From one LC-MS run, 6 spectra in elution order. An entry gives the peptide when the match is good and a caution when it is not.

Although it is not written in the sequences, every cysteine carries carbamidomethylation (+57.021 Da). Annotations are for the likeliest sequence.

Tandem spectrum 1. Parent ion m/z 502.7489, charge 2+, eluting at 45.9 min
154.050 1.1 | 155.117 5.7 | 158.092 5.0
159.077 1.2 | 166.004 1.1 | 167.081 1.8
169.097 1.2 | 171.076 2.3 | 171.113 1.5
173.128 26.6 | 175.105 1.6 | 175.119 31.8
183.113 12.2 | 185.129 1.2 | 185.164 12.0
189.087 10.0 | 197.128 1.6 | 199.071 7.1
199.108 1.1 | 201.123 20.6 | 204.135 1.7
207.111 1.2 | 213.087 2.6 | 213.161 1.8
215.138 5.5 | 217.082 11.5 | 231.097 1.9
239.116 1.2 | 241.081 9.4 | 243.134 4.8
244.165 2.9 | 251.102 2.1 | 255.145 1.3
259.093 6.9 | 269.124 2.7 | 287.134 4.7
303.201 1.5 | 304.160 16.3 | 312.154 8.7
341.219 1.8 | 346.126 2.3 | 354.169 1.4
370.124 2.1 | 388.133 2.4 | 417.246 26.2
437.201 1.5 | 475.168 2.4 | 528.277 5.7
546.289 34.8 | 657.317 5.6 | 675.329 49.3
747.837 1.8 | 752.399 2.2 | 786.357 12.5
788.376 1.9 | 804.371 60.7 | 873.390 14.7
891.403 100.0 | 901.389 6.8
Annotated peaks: no assignments
Possible peptides: not identified

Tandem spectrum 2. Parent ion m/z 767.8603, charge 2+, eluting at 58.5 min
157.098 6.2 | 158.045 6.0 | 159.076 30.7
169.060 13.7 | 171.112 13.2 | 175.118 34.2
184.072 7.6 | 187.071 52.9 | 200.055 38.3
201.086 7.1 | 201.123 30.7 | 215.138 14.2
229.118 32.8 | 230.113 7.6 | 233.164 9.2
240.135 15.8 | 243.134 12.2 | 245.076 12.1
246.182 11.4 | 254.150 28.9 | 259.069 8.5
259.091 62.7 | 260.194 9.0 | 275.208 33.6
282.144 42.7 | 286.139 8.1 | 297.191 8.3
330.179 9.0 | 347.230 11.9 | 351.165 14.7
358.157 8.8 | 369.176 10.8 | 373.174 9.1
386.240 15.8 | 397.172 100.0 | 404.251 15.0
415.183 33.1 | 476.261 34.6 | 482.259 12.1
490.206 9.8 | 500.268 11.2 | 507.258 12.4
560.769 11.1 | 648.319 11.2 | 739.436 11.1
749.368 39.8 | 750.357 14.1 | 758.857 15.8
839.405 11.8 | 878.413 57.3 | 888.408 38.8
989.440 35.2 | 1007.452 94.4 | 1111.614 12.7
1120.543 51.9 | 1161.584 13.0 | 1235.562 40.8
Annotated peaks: no assignments
Possible peptides: no reliable match

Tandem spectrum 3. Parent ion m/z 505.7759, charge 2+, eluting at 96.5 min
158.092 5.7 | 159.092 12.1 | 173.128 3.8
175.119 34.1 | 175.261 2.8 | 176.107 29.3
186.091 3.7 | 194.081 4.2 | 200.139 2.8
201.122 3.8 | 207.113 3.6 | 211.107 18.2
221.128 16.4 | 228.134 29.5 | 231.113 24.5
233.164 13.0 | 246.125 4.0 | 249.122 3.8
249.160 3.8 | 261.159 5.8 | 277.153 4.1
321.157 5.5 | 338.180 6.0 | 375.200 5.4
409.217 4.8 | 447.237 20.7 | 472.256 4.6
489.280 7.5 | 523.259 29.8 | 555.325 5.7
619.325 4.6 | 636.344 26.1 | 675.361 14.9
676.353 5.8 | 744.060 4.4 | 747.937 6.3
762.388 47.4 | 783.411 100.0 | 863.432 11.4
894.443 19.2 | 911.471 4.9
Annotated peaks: 158.092 is y1-17, 175.119 is y1, 200.139 is a2, 211.107 is b2-17, 228.134 is b2, 233.164 is internal-FL-28, 261.159 is internal-FL, 321.157 is y2-17, 338.180 is y2, 375.200 is b3, 409.217 is y3, 523.259 is y4, 636.344 is y5, 783.411 is y6, 894.443 is y7-17, 911.471 is y7
Possible peptides:
* VQFLNAYR: 99%
Residues the ladder does not order: none

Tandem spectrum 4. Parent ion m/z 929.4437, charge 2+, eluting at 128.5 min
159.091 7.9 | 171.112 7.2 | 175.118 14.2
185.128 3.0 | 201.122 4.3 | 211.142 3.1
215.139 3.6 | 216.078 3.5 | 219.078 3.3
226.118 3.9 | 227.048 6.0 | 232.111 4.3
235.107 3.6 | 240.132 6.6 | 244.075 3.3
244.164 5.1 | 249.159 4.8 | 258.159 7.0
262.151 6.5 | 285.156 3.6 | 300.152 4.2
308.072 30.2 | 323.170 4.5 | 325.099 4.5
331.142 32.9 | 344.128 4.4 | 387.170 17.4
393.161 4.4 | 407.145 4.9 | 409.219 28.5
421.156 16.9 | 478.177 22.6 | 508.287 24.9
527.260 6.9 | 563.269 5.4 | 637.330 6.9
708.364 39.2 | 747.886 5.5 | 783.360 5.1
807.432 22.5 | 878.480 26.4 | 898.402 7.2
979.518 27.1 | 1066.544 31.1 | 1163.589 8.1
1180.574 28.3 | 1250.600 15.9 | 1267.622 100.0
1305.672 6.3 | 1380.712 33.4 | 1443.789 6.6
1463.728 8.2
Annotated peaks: 171.112 is b2, 175.118 is y1, 201.122 is internal-IS, 235.107 is internal-FS, 262.151 is y2, 300.152 is internal-VAE, 308.072 is internal-CM(+15.99), 331.142 is b3, 409.219 is y3, 421.156 is internal-CM(+15.99)I, 478.177 is b4, 508.287 is y4, 527.260 is b5-64, 637.330 is y5, 708.364 is y6, 807.432 is y7, 878.480 is y8, 979.518 is y9, 1066.544 is y10, 1250.600 is y12-17, 1267.622 is y12, 1380.712 is y13
Possible peptides:
* AVCM(+15.99)ISNSTAVAEVFSR: 75%

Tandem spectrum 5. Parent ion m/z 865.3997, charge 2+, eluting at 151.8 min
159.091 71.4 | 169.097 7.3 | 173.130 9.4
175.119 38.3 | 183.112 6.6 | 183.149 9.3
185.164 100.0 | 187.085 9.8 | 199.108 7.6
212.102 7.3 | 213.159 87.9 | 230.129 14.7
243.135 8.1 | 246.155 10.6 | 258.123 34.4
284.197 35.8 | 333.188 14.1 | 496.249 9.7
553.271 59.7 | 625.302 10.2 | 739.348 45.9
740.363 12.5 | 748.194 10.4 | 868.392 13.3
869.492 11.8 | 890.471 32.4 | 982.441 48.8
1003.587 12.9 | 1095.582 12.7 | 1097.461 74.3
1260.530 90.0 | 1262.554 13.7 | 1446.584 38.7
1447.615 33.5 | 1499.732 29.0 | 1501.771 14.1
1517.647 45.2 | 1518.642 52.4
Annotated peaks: 159.091 is immonium W, 185.164 is a2, 213.159 is b2, 230.129 is internal-AW-28, 246.155 is y2, 258.123 is internal-AW, 284.197 is b3, 333.188 is y3, 496.249 is y4, 553.271 is y5, 739.348 is y6, 868.392 is y7, 982.441 is y8, 1097.461 is y9, 1260.530 is y10, 1517.647 is y12, 1518.642 is y12 M+1
Possible peptides:
* LVAWYDNEWGYSGR(+14.02): 80%

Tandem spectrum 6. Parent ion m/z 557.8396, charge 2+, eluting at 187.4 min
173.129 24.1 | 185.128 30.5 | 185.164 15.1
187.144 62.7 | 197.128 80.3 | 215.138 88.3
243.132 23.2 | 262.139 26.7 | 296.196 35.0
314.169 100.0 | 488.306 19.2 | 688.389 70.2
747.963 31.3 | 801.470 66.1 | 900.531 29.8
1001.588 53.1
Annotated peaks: no assignments
Possible peptides: no peptide assigned

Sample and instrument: Shipboard incubation experiments with natural coastal Antarctic phytoplankton communities tested whether zinc, iron and vitamin B12 limit growth. Seawater was amended with iron, zinc, B12, combinations, or the iron chelator desferrioxamine B, and the biomass was analysed by metaproteomics to detect zinc and iron stress proteins. Sample details: organism: marine phytoplankton community (marine metagenome); material: seawater particulate biomass on GFF filter; setting: coastal Antarctic surface ocean, shipboard incubation; treatment: unamended control. The enzyme used for digestion was trypsin. Spectra were acquired on Orbitrap Fusion.